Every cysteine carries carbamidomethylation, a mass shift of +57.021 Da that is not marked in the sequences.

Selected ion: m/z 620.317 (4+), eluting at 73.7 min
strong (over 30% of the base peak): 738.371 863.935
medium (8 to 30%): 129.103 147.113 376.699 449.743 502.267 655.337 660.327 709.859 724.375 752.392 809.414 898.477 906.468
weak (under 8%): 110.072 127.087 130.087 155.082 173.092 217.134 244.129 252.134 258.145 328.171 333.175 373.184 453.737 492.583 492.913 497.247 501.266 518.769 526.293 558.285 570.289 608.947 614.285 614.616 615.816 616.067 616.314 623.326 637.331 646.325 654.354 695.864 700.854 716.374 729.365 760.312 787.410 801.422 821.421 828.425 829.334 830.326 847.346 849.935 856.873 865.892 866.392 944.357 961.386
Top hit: GPRGETGPAGRPGEVGPPGPPGPAGEK - 99%
PTMs: none; Molecular formula: C106H168N34O35; Monoisotopic mass: 2477.2411 Da; Matched intensity: 70%; Cleavages seen: 15 of 26; Protein: Collagen alpha-1(I) chain (COL1A1, P02452); Protein's organism: Homo sapiens; Observed mass: 2477.239 Da; Order taken from the database: G1-P2, R3-E5, T6-A9, G10-R11, P12-E14, P23-A24, G25-E26
Annotation: 127.087 a2 | 129.103 y1-H2O | 130.087 y1-NH3 | 147.113 y1 | 155.082 b2 | 252.134 int(GPP) | 258.145 y2-H2O | 328.171 y7++ | 333.175 y3 | 376.699 y8++ | 453.737 y10++ | 492.583 b16+++ | 497.247 b5 | 501.266 y5 | 502.267 y11++ | 518.769 b11++ | 558.285 y6 | 615.816 prec-H2O++++ | 616.067 prec-NH3++++ | 616.314 prec-NH3++++ isotope | 637.331 y7-H2O | 655.337 y7 | 660.327 b14++ | 700.854 b15-H2O++ | 709.859 b15++ | 729.365 b16-H2O++ | 738.371 b16++ | 752.392 y8 | 809.414 y9 | 828.425 y18++ | 863.935 b19++ | 906.468 y10

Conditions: Taxonomy: Homo sapiens. The experiment used HCD for fragmentation.